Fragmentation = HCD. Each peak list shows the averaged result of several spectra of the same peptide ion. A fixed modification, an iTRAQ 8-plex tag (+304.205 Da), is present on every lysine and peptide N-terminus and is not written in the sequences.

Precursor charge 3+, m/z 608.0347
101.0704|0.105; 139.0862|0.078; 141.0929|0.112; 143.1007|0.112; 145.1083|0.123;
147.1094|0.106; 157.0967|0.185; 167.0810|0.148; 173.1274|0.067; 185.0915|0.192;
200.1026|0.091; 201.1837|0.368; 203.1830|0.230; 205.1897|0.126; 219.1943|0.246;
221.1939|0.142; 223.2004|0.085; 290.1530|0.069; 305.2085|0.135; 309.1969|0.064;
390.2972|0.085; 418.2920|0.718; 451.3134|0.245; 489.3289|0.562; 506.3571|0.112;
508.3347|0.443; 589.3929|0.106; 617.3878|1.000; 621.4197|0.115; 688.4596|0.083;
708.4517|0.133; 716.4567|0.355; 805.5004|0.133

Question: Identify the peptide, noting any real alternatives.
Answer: LAQVVSDPSLGK
Confidence: confident
Not ruled out: n/a

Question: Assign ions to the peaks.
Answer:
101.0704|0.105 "imm. Q"; 139.0862|0.078 "none"; 141.0929|0.112 "none"; 143.1007|0.112 "none"; 145.1083|0.123 "none";
147.1094|0.106 "none"; 157.0967|0.185 "int(PS-CO)"; 167.0810|0.148 "int(PS-H2O)"; 173.1274|0.067 "none"; 185.0915|0.192 "int(PS)";
200.1026|0.091 "int(AQ)"; 201.1837|0.368 "none"; 203.1830|0.230 "none"; 205.1897|0.126 "none"; 219.1943|0.246 "none";
221.1939|0.142 "none"; 223.2004|0.085 "none"; 290.1530|0.069 "none"; 305.2085|0.135 "intact tag"; 309.1969|0.064 "none";
390.2972|0.085 "a(1)"; 418.2920|0.718 "b(1)"; 451.3134|0.245 "y(1)"; 489.3289|0.562 "b(2)"; 506.3571|0.112 "none";
508.3347|0.443 "y(2)"; 589.3929|0.106 "a(3)"; 617.3878|1.000 "b(3)"; 621.4197|0.115 "y(3)"; 688.4596|0.083 "a(4)";
708.4517|0.133 "y(4)"; 716.4567|0.355 "b(4)"; 805.5004|0.133 "y(5)"

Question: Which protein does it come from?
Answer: Protochlorophyllide reductase C, chloroplastic (PORC, O48741), residues 348 to 359.